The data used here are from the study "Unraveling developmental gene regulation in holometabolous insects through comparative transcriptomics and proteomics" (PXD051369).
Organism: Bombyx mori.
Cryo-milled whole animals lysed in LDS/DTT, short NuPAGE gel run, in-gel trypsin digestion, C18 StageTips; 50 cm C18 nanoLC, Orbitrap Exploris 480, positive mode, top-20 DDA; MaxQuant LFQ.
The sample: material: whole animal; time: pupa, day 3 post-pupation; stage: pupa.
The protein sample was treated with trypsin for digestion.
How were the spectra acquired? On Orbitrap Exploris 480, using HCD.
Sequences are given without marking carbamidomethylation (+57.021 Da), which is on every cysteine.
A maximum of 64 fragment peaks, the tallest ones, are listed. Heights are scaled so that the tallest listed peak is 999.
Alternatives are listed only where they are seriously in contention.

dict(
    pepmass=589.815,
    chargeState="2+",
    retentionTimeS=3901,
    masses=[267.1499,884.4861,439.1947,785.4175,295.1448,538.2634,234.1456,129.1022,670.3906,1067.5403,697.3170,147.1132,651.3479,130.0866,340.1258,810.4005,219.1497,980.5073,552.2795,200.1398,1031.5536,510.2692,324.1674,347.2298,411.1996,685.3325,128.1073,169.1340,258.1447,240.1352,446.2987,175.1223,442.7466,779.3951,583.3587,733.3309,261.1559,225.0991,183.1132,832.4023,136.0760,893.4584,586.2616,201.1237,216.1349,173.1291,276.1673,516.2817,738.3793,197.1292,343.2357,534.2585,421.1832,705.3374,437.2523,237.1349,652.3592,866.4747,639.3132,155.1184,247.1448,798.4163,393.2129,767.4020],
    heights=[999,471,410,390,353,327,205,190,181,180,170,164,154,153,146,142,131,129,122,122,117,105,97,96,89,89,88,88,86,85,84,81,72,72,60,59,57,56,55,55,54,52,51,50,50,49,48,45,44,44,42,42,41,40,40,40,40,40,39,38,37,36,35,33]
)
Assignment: FFVDSHVISK
Chance of being right: 0.99
Modifications: none | Chemical formula: C56H83N13O15 | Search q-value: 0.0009 | Peptide ends: one end was not made by the enzyme | Order not fixed by the main ion series: none
Annotated peaks: 267.1499 a2, 884.4861 y8, 439.1947 int VDSH, 785.4175 y7, 295.1448 b2, 234.1456 y2, 129.1022 y1-H2O, 670.3906 y6, 147.1132 y1, 130.0866 y1-NH3, 340.1258 int DSH, 219.1497 int FV-CO, 1031.5536 y9, 324.1674 int SHV, 347.2298 y3, 446.2987 y4, 442.7466 y8(2+), 583.3587 y5, 733.3309 b6, 225.0991 int SH, 183.1132 int IS-H2O, 832.4023 b7, 201.1237 int IS, 216.1349 y2-H2O, 173.1291 int IS-CO, 516.2817 y9(2+), 705.3374 a6, 437.2523 int SHVI, 237.1349 int HV, 866.4747 y8-H2O, 247.1448 int FV, 393.2129 y7(2+), 767.4020 y7-H2O